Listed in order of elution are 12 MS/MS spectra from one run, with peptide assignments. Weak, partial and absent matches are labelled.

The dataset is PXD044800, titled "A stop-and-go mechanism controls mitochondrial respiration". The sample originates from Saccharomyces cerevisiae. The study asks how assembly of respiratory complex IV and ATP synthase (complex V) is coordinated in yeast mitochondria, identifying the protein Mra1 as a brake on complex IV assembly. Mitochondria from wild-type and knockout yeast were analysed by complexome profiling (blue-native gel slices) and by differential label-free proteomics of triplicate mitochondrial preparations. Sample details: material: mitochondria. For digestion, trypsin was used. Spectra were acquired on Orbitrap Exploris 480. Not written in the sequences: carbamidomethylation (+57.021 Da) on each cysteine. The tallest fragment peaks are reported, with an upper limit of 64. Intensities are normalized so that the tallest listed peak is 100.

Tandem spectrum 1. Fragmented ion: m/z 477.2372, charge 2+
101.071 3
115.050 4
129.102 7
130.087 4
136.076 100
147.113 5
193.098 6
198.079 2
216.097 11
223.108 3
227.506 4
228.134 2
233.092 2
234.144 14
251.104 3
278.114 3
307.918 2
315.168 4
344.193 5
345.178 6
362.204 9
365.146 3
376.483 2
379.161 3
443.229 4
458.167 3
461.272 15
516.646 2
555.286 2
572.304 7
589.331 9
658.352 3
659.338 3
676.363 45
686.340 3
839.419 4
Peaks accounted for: 147.11 is y1 +K | 234.14 is y2 +S | 362.20 is y3 +Q | 461.27 is y4 +V | 589.33 is y5 +Q | 676.36 is y6 +S | 839.42 is y7 +Y | 115.05 is b2 +GG | 278.11 is b3 +Y | 365.15 is b4 +S | 129.10 is y1-H2O | 130.09 is y1-NH3 | 344.19 is y3-H2O | 345.18 is y3-NH3 | 572.30 is y5-NH3 | 658.35 is y6-H2O | 659.34 is y6-NH3 | 216.10 is internal SQ | 223.11 is internal YS-CO | 228.13 is internal QV | 233.09 is internal YS-H2O | 251.10 is internal YS | 315.17 is internal SQV | 379.16 is internal YSQ | 443.23 is internal SQVQ | 101.07 is immonium Q | 136.08 is immonium Y
Matches:
1) GGYSQVQSK | 99%

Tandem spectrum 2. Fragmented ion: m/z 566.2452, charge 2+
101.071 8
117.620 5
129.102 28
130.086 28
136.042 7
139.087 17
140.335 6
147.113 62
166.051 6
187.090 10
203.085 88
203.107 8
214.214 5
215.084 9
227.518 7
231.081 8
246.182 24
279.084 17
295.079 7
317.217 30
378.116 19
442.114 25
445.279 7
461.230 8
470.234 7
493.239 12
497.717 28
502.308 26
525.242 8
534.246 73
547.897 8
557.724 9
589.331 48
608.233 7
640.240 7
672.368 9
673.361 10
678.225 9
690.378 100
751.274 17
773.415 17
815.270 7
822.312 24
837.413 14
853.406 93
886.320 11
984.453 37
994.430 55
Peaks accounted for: 147.11 is y1 +K | 246.18 is y2 +V | 317.22 is y3 +A | 445.28 is y4 +Q | 502.31 is y5 +G | 589.33 is y6 +S | 690.38 is y7 +T | 853.41 is y8 +M[Dioxidation] | 984.45 is y9 +M | 279.08 is b2 +M[Oxidation]M | 442.11 is b3 +M[Dioxidation] | 815.27 is b7 | 886.32 is b8 +A | 129.10 is y1-H2O | 130.09 is y1-NH3 | 672.37 is y7-H2O | 673.36 is y7-NH3 | 215.08 is b2-CH4SO | 378.12 is b3-CH4SO | 751.27 is b7-CH4SO | 822.31 is b8-CH4SO | 534.25 is p-CH4SO 2+ | 557.72 is p-NH3 2+ | 295.08 is internal MM[Dioxidation] | 101.07 is immonium Q
Matches:
1) M[Oxidation]MM[Dioxidation]TSGQAVK | 80%
2) MM[Oxidation]M[Dioxidation]TSGQAVK | 10%
Localization is not certain.

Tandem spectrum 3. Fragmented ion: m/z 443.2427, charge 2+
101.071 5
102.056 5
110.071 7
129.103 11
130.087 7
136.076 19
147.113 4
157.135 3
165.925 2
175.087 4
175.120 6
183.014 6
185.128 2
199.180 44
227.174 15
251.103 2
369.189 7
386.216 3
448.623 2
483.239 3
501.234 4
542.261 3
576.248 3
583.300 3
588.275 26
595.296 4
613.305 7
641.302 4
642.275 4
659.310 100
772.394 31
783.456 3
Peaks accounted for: 175.12 is y1 +R | 386.22 is y3 +PN | 501.23 is y4 +S[Formyl] | 588.28 is y5 +S | 659.31 is y6 +A | 772.39 is y7 +L | 227.17 is b2 +IL | 369.19 is y3-NH3 | 483.24 is y4-H2O | 641.30 is y6-H2O | 642.28 is y6-NH3 | 199.18 is a2 | 157.14 is internal LA-CO | 185.13 is internal LA
Matches:
1) ILASS[Formyl]PNR | 80%
2) ILAS[Formyl]SPNR | 5%
Localization is not certain.

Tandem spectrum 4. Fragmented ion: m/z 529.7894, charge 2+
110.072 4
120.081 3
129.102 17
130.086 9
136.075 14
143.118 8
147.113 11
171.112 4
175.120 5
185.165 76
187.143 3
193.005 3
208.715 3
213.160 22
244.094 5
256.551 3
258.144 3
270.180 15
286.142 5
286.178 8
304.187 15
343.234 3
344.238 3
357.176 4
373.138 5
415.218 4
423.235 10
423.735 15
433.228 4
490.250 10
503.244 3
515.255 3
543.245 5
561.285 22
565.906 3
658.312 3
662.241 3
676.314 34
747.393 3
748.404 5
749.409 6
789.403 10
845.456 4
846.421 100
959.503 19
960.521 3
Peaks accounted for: 147.11 is y1 +K | 433.23 is y3 +E[Methyl]E[Methyl] | 490.25 is y4 +G | 561.29 is y5 +A | 676.31 is y6 +D | 789.40 is y7 +I | 846.42 is y8 +G | 959.50 is y9 +L | 213.16 is b2 +VL | 270.18 is b3 +G | 129.10 is y1-H2O | 130.09 is y1-NH3 | 415.22 is y3-H2O | 658.31 is y6-H2O | 185.17 is a2 | 143.12 is internal LG-CO | 171.11 is internal LG | 244.09 is internal DAG | 286.14 is internal GID | 357.18 is internal GIDA
Matches:
1) VLGIDAGE[Methyl]E[Methyl]K | 90%

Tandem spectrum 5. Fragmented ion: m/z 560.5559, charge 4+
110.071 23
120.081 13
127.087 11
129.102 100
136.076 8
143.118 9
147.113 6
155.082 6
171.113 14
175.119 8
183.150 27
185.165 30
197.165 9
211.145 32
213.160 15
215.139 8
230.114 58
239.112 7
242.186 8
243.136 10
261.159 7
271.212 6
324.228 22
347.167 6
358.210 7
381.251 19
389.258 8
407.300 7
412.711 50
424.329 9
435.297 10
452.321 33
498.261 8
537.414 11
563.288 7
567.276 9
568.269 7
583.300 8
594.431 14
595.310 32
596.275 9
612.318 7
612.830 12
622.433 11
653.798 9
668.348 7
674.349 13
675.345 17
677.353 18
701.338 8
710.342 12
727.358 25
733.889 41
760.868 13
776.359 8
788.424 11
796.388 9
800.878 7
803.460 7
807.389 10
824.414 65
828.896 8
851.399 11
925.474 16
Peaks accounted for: none made
Matches: no peptide assigned

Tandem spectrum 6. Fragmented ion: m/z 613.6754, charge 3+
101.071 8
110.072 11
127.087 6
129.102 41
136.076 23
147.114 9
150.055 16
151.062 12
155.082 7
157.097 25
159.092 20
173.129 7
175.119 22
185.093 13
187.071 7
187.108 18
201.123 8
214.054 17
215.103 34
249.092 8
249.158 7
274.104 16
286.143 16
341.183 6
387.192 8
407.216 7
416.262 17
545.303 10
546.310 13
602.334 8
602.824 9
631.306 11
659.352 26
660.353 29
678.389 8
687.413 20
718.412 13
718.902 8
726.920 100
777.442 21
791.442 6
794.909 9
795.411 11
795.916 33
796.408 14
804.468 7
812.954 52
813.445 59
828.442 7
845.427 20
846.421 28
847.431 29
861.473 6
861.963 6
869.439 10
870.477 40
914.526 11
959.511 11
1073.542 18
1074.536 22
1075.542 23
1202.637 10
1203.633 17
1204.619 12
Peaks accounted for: 175.12 is y1 +R | 416.26 is y3 +IQ | 687.41 is y6 +SAL | 678.39 is y12 2+ | 726.92 is y13 2+ +P | 777.44 is y14 2+ +T | 812.95 is y15 2+ +A | 870.48 is y16 2+ +D | 215.10 is b2 +VD | 286.14 is b3 +A | 387.19 is b4 +T | 718.41 is y13-NH3 2+ | 861.47 is y16-H2O 2+ | 861.96 is y16-NH3 2+ | 187.11 is a2 | 101.07 is immonium Q
Matches:
1) VDATPGRLN[Deamidated]QVSALIQR | 70%
2) VDATPGRLNQ[Deamidated]VSALIQR | 25%
Localization is not certain.

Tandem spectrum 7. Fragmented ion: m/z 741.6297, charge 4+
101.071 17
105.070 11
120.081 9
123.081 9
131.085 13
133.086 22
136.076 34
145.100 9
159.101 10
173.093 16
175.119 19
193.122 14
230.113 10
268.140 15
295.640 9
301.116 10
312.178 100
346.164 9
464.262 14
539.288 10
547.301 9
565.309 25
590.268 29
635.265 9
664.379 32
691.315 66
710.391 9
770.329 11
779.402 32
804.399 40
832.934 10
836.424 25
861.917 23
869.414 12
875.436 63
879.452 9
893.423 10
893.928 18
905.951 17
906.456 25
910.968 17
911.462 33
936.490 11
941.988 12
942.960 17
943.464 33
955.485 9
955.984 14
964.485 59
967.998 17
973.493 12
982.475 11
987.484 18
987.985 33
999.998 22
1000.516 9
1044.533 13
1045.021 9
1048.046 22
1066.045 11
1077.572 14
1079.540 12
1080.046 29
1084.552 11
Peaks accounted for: 175.12 is y1 +R | 312.18 is y2 +H | 590.27 is y4 +YD | 295.64 is y4 2+ | 691.32 is y5 +T | 346.16 is y5 2+ | 804.40 is y6 +L | 875.44 is y7 +A | 832.93 is b15 2+ | 906.46 is b16 2+ +M[Oxidation] | 987.99 is b17 2+ +Y | 1044.53 is b18 2+ +L | 1080.05 is b19 2+ +A | 268.14 is b2-H2O | 464.26 is b4-H2O | 565.31 is b5-H2O | 664.38 is b6-H2O | 779.40 is b7-NH3 | 836.42 is b8-NH3 | 964.49 is b9-NH3 | 1077.57 is b10-NH3 | 539.29 is b10-NH3 2+ | 710.39 is b13-NH3 2+ | 101.07 is immonium Q | 136.08 is immonium Y
Matches:
1) ERPVTVNGQIVSRPMM[Oxidation]YLALTYDHR at M+1 | 50%
2) ERPVTVN[Deamidated]GQIVSRPMM[Oxidation]YLALTYDHR | 20%
3) ERPVTVNGQIVSRPM[Oxidation]MYLALTYDHR at M+1 | 15%

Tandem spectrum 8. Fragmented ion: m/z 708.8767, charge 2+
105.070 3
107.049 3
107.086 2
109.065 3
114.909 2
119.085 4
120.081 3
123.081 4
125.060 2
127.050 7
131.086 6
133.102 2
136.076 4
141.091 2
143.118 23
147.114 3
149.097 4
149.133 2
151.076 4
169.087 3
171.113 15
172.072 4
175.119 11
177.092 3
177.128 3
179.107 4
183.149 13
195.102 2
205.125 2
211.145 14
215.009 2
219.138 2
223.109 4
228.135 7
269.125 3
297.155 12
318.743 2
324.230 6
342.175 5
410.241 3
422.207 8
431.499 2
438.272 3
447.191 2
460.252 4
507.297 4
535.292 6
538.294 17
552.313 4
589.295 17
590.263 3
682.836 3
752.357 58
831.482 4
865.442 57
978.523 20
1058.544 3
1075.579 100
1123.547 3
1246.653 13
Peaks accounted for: none made
Matches: unidentified

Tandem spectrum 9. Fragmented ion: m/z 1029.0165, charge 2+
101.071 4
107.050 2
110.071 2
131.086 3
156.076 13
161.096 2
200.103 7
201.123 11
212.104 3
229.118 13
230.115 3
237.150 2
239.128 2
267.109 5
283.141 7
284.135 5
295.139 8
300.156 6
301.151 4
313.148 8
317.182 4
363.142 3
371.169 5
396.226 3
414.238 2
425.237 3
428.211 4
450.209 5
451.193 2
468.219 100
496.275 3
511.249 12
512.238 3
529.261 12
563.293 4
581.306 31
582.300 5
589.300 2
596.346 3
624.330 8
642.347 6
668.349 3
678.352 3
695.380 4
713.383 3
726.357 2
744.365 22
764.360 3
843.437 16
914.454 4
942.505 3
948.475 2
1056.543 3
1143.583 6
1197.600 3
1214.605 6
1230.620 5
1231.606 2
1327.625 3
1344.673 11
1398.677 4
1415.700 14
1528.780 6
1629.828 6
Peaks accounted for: 156.08 is y1 +H | 284.14 is y2 +Q | 371.17 is y3 +S | 468.22 is y4 +P | 581.31 is y5 +L | 744.37 is y6 +Y | 843.44 is y7 +V | 942.51 is y8 +V | 1056.54 is y9 +N | 1143.58 is y10 +S | 1230.62 is y11 +S | 1344.67 is y12 +N | 1415.70 is y13 +A | 1528.78 is y14 +L | 1629.83 is y15 +T | 229.12 is b2 +DI | 300.16 is b3 +A | 428.21 is b4 +Q | 529.26 is b5 +T | 642.35 is b6 +L | 713.38 is b7 +A | 914.45 is b9 +NS | 1214.61 is b12 +SNV | 267.11 is y2-NH3 | 450.21 is y4-H2O | 451.19 is y4-NH3 | 563.29 is y5-H2O | 726.36 is y6-H2O | 1327.63 is y12-NH3 | 1398.68 is y13-NH3 | 511.25 is b5-H2O | 512.24 is b5-NH3 | 624.33 is b6-H2O | 695.38 is b7-H2O | 201.12 is a2 | 200.10 is internal AQ | 212.10 is internal QT-H2O | 230.12 is internal QT | 283.14 is internal AQT-H2O | 301.15 is internal AQT | 414.24 is internal IAQT | 101.07 is immonium Q | 110.07 is immonium H
Matches:
1) DIAQTLANSSNVVYLPSQH | 99%

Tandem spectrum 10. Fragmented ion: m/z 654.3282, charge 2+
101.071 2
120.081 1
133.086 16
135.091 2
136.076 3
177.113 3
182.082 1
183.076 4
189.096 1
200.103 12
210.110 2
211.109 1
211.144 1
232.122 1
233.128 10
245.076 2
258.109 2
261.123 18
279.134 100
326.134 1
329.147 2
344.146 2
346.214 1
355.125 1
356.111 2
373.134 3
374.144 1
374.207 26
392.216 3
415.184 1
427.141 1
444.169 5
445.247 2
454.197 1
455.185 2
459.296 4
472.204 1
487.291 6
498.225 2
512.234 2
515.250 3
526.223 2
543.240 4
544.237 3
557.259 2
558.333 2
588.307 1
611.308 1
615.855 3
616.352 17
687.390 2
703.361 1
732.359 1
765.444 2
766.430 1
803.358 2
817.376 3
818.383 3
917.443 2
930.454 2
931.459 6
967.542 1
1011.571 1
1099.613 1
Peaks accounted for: 182.08 is y1 +Y | 279.13 is y2 +P | 392.22 is y3 +L | 200.10 is b2 +AQ | 329.15 is b3 +E | 444.17 is b4 +D | 543.24 is b5 +V | 803.36 is b7 +PY | 261.12 is y2-H2O | 374.21 is y3-H2O | 487.29 is y4-H2O | 183.08 is b2-NH3 | 427.14 is b4-NH3 | 526.22 is b5-NH3 | 515.25 is a5 | 211.14 is internal LP | 245.08 is internal ED | 258.11 is internal QE | 326.13 is internal EDV-H2O | 344.15 is internal EDV | 355.13 is internal QED-H2O | 373.13 is internal QED | 472.20 is internal QEDV | 101.07 is immonium Q | 136.08 is immonium Y
Matches:
1) AQEDVPYLLPY | 99%

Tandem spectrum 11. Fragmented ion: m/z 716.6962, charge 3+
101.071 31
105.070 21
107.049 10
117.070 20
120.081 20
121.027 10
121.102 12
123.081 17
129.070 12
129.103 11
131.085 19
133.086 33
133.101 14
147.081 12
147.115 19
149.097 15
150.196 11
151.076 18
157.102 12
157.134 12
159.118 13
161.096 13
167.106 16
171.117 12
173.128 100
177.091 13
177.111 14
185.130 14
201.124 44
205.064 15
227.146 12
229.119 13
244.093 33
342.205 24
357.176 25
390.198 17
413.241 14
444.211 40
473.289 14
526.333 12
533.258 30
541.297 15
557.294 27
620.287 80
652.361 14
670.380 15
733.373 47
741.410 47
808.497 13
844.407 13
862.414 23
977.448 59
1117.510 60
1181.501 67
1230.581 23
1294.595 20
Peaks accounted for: 147.12 is y1 +K | 390.20 is y3 +QD | 533.26 is y4 +E[Methyl] | 620.29 is y5 +S | 733.37 is y6 +L | 862.41 is y7 +E | 977.45 is y8 +D | 1181.50 is y10 +GM[Oxidation] | 1294.60 is y11 +L | 201.12 is b2 +SL | 444.21 is b4 +QD | 557.29 is b5 +I | 670.38 is b6 +I | 741.41 is b7 +A | 129.10 is y1-H2O | 844.41 is y7-H2O | 1117.51 is y10-CH4SO | 1230.58 is y11-CH4SO | 652.36 is b6-H2O | 173.13 is a2 | 157.13 is internal IA-CO | 185.13 is internal IA | 205.06 is internal GM[Oxidation] | 229.12 is internal DI | 244.09 is internal QD | 342.21 is internal DII | 357.18 is internal LQD | 413.24 is internal DIIA | 101.07 is immonium Q
Matches:
1) SLQDIIAILGM[Oxidation]DELSE[Methyl]QDK | 90%

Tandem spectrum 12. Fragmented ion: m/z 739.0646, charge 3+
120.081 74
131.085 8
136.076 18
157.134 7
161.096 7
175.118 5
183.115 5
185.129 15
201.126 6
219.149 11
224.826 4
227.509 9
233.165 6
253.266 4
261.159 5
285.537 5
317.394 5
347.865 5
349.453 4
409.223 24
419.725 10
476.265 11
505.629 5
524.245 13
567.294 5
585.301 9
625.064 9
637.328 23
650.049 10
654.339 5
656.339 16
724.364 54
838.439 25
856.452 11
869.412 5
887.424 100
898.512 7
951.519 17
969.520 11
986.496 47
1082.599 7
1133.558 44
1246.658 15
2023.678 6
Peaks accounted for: 175.12 is y1 +R | 409.22 is y3 +YA | 524.25 is y4 +D | 637.33 is y5 +L | 724.36 is y6 +S | 887.42 is y7 +Y | 986.50 is y8 +V | 1133.56 is y9 +F | 567.29 is y9 2+ | 1246.66 is y10 +L | 185.13 is b2 +LA | 585.30 is b8 | 656.34 is b9 +A | 856.45 is b11 +LS | 969.52 is b12 +L | 1082.60 is b13 +L | 869.41 is y7-H2O | 838.44 is b11-H2O | 951.52 is b12-H2O | 157.13 is a2 | 233.17 is internal LF-CO | 261.16 is internal LF | 120.08 is immonium F | 136.08 is immonium Y
Matches:
1) LASGGAAGALSLLFVYSLDYAR | 99%